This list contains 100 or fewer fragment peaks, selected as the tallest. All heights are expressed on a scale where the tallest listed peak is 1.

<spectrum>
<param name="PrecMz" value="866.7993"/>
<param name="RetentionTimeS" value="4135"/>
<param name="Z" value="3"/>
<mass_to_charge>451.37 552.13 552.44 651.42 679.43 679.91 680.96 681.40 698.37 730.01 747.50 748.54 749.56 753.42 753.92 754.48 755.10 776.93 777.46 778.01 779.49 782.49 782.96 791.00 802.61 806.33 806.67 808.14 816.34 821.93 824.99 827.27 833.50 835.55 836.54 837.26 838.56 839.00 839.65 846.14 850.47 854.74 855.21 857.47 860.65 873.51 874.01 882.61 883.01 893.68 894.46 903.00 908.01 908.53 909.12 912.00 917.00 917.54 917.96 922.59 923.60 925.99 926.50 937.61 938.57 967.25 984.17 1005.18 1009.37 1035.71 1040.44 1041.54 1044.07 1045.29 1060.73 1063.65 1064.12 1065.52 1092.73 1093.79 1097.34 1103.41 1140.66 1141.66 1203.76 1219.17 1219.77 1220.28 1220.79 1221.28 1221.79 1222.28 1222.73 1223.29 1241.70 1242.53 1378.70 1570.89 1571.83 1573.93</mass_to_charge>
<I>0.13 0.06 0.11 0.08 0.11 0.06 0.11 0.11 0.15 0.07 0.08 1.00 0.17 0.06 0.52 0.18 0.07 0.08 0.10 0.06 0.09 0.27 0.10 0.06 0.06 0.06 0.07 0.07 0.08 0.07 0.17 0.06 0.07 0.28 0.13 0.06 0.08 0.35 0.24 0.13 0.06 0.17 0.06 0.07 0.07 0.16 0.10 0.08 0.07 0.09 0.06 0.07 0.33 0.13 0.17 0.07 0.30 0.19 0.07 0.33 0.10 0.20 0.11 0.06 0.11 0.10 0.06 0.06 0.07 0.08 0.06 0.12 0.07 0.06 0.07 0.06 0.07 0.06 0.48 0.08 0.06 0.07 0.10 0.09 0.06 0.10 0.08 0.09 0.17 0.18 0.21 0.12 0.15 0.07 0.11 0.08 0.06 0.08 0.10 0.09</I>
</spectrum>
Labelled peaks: 451.37 is y1 | 552.44 is y2 | 651.42 is y3 | 679.43 is y10++ | 680.96 is b9-H2O++ | 681.40 is b3 | 730.01 is y11++ | 748.54 is y4 | 749.56 is y4 isotope | 753.92 is b10++ | 779.49 is y12++ | 782.49 is b11++ | 835.55 is y5 | 836.54 is y5 isotope | 839.00 is b12++ | 873.51 is b13-H2O++ | 882.61 is b13++ | 917.00 is b14-H2O++ | 922.59 is y6 | 923.60 is y6 isotope | 925.99 is b14++ | 1035.71 is y7 | 1041.54 is b6 | 1092.73 is y8 | 1093.79 is y8 isotope | 1140.66 is b7 | 1141.66 is b7 isotope | 1203.76 is y9-NH3 | 1220.79 is y9 | 1241.70 is b8 | 1242.53 is b8 isotope | 1378.70 is b9
Peptide: (tmtpro)-NVYAC(cam)EVTHQGLSSPVTK(tmtpro), high, 99%
Modifications: a TMTpro tag on the N-terminus, carbamidomethylation on C5 and a TMTpro tag on K18 | Elemental formula: C101[13C]14H186N26[15N]4O35S | Monoisotopic mass: 2597.3769 Da | Precursor mass error: -0.3 ppm | Share of listed intensity explained: 49% | Bonds covered: 13 of 17 | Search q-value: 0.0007 | Peptide ends: one end was not made by the enzyme | Residues the ladder does not order: N1-Y3, A4-E6

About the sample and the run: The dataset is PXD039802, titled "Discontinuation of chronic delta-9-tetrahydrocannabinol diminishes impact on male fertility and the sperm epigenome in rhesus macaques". The sample derives from Macaca mulatta. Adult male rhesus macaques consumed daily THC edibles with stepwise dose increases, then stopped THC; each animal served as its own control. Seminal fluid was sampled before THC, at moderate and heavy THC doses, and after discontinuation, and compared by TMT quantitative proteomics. Experimental condition: run type: fraction series; material: seminal fluid; mixed conditions: pre-THC, moderate THC, heavy THC and post-discontinuation samples plus pooled reference. Proteins were cut into peptides with trypsin. MS used: Orbitrap Fusion. Fragment tolerance: 0.5 m/z.